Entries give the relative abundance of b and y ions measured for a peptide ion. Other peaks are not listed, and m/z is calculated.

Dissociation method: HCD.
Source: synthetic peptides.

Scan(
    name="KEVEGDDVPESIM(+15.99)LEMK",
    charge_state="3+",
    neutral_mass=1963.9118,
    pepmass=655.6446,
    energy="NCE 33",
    peak_list=[(147.113, 30, "y1"), (258.145, 9, "b2"), (278.153, 15, "y2"), (357.213, 10, "b3"), (407.196, 3, "y3"), (486.256, 7, "b4"), (520.280, 9, "y4"), (543.277, 4, "b5"), (547.267, 57, "y9²⁺"), (658.304, 13, "b6"), (667.315, 16, "y5"), (773.331, 100, "b7"), (780.399, 5, "y6"), (844.390, 14, "b15²⁺"), (854.394, 9, "y15²⁺"), (867.431, 35, "y7"), (872.400, 57, "b8"), (969.452, 7, "b9"), (996.474, 27, "y8"), (1093.527, 38, "y9")]
)

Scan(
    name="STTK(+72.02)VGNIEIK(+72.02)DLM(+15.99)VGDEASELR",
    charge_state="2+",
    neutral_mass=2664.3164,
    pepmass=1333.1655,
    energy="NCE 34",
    peak_list=[(175.119, 43, "y1"), (189.087, 23, "b2"), (288.203, 67, "y2"), (417.246, 13, "y3"), (490.251, 31, "b4"), (504.278, 18, "y4"), (575.315, 37, "y5"), (589.319, 19, "b5"), (646.341, 11, "b6"), (704.357, 100, "y6"), (819.384, 16, "y7"), (876.406, 89, "y8"), (975.474, 53, "y9"), (1122.510, 22, "y10"), (1235.594, 27, "y11"), (1350.621, 43, "y12"), (1550.737, 18, "y13"), (1663.821, 14, "y14"), (1792.863, 17, "y15")]
)

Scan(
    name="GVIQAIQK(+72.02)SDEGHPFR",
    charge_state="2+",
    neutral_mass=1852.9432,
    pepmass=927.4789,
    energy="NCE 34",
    peak_list=[(157.097, 14, "b2"), (175.119, 52, "y1"), (270.181, 26, "b3"), (398.240, 8, "b4"), (419.240, 74, "y3"), (469.277, 34, "b5"), (556.299, 12, "y4"), (582.361, 13, "b6"), (613.320, 29, "y5"), (742.363, 39, "y6"), (849.434, 10, "y14²⁺"), (857.390, 22, "y7"), (944.422, 65, "y8"), (1144.538, 77, "y9"), (1272.597, 100, "y10"), (1385.681, 71, "y11"), (1456.718, 60, "y12"), (1584.776, 17, "y13")]
)

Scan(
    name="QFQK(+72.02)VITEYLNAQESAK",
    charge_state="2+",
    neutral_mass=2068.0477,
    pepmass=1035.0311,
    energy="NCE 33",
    peak_list=[(147.113, 22, "y1"), (218.150, 27, "y2"), (276.134, 33, "b2"), (305.182, 17, "y3"), (404.193, 69, "b3"), (434.225, 19, "y4"), (562.283, 36, "y5"), (604.309, 27, "b4"), (633.320, 29, "y6"), (703.377, 19, "b5"), (747.363, 57, "y7"), (860.447, 31, "y8"), (1023.511, 49, "y9"), (1152.553, 37, "y10"), (1253.601, 97, "y11"), (1366.685, 100, "y12"), (1465.753, 52, "y13")]
)

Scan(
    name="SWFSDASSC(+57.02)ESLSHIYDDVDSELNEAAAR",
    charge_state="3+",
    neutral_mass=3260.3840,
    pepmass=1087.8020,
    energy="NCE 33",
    peak_list=[(159.100, 2, "y3²⁺"), (175.119, 18, "y1"), (246.156, 5, "y2"), (274.119, 100, "b2"), (317.193, 8, "y3"), (388.230, 15, "y4"), (421.187, 8, "b3"), (517.273, 6, "y5"), (631.316, 10, "y6"), (744.400, 14, "y7"), (873.442, 4, "y8"), (952.935, 3, "y17²⁺"), (960.474, 28, "y9"), (1075.501, 24, "y10"), (1174.570, 17, "y11"), (1241.045, 4, "y22²⁺"), (1284.561, 5, "y23²⁺"), (1289.597, 16, "y12"), (1320.080, 6, "y24²⁺"), (1404.624, 14, "y13"), (1421.109, 6, "y26²⁺"), (1494.644, 4, "y27²⁺"), (1567.687, 30, "y14"), (1581.627, 4, "b14"), (1680.771, 8, "y15"), (1817.830, 6, "y16")]
)

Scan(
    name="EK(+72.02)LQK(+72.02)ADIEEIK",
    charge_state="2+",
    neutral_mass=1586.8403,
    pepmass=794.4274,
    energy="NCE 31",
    peak_list=[(147.113, 93, "y1"), (260.197, 100, "y2"), (330.166, 64, "b2"), (443.250, 20, "b3"), (479.248, 5, "b7²⁺"), (509.277, 1, "y8²⁺"), (518.282, 24, "y4"), (600.311, 4, "b9²⁺"), (629.848, 1, "y10²⁺"), (631.366, 19, "y5"), (729.906, 1, "y11²⁺"), (746.393, 21, "y6"), (817.430, 47, "y7"), (842.462, 2, "b6"), (957.489, 5, "b7"), (1017.546, 47, "y8"), (1070.573, 5, "b8"), (1145.605, 19, "y9"), (1199.615, 5, "b9"), (1258.689, 33, "y10")]
)

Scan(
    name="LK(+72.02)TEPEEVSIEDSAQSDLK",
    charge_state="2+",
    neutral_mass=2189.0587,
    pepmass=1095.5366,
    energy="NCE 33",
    peak_list=[(147.113, 16, "y1"), (260.197, 17, "y2"), (314.207, 94, "b2"), (415.255, 57, "b3"), (462.256, 20, "y4"), (661.352, 12, "y6"), (748.384, 28, "y7"), (823.891, 16, "y15²⁺"), (863.411, 34, "y8"), (992.453, 43, "y9"), (1105.537, 15, "y10"), (1192.569, 83, "y11"), (1291.638, 30, "y12"), (1646.776, 100, "y15")]
)

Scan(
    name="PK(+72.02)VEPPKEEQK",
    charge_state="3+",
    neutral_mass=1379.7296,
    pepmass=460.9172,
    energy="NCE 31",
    peak_list=[(147.113, 100, "y1"), (199.126, 1, "b3²⁺"), (263.647, 4, "b4²⁺"), (267.132, 1, "y4²⁺"), (275.171, 41, "y2"), (298.176, 57, "b2"), (360.700, 22, "b6²⁺"), (379.706, 5, "y6²⁺"), (397.245, 33, "b3"), (428.232, 32, "y7²⁺"), (489.269, 14, "b8²⁺"), (526.287, 57, "b4"), (533.257, 7, "y4"), (542.288, 3, "y9²⁺"), (553.790, 12, "b9²⁺"), (617.819, 7, "b10²⁺"), (623.340, 23, "b5"), (642.346, 3, "y10²⁺"), (661.352, 14, "y5"), (720.393, 14, "b6"), (758.404, 23, "y6"), (855.457, 14, "y7"), (984.500, 1, "y8"), (1083.568, 3, "y9")]
)

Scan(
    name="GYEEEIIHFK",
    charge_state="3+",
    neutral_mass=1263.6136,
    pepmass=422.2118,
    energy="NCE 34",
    peak_list=[(147.113, 37, "y1"), (216.124, 20, "y3²⁺"), (221.092, 17, "b2"), (272.666, 5, "y4²⁺"), (294.181, 71, "y2"), (431.240, 100, "y3"), (544.324, 54, "y4"), (657.408, 25, "y5"), (786.451, 23, "y6")]
)

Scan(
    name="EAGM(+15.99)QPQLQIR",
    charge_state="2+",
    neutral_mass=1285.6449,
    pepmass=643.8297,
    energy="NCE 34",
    peak_list=[(175.119, 10, "y1"), (201.087, 1, "b2"), (258.108, 6, "b3"), (288.203, 7, "y2"), (377.732, 3, "y6²⁺"), (405.144, 2, "b4"), (416.262, 11, "y3"), (529.346, 10, "y4"), (533.202, 1, "b5"), (543.790, 1, "y9²⁺"), (657.404, 6, "y5"), (754.457, 100, "y6"), (871.398, 1, "b8"), (882.516, 21, "y7"), (1029.551, 1, "y8"), (1086.572, 3, "y9"), (1157.609, 1, "y10")]
)

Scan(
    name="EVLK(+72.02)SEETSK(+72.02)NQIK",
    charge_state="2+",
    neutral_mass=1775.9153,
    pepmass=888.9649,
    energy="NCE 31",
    peak_list=[(147.113, 43, "y1"), (229.118, 100, "b2"), (260.197, 31, "y2"), (342.202, 27, "b3"), (388.255, 3, "y3"), (444.221, 3, "b7²⁺"), (502.298, 37, "y4"), (542.318, 14, "b4"), (618.309, 1, "y10²⁺"), (629.350, 5, "b5"), (702.414, 12, "y5"), (758.393, 6, "b6"), (789.446, 21, "y6"), (824.444, 1, "y13²⁺"), (1019.537, 24, "y8"), (1148.579, 17, "y9"), (1235.611, 74, "y10"), (1435.728, 9, "y11"), (1548.812, 4, "y12")]
)

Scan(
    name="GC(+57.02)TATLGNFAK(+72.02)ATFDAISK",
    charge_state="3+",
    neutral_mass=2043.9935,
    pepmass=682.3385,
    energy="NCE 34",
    peak_list=[(147.113, 20, "y1"), (234.145, 49, "y2"), (319.107, 4, "b3"), (347.229, 18, "y3"), (418.266, 28, "y4"), (526.785, 8, "y9²⁺"), (533.293, 29, "y5"), (661.297, 6, "b7"), (680.361, 33, "y6"), (781.409, 75, "y7"), (852.446, 100, "y8"), (1052.562, 52, "y9"), (1123.599, 29, "y10"), (1270.668, 7, "y11"), (1441.732, 9, "y13")]
)